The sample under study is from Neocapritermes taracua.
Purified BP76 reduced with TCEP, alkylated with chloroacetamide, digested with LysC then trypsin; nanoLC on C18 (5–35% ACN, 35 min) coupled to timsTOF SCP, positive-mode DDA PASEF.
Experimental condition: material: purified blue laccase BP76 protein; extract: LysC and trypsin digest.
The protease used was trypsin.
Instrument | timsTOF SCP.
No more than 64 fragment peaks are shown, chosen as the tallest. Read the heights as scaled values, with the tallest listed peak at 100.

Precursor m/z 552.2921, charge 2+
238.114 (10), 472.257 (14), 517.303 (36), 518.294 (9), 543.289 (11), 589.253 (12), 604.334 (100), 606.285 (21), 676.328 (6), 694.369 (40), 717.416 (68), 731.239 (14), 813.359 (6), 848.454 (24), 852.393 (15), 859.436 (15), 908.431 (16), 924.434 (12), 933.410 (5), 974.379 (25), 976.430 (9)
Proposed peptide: GPTMLSSGQLI
Conf.: 0.55
Labelled peaks:
y5 517.303
y6 604.334
y7 717.416
y8 848.454
precursor-H2O²⁺ 543.289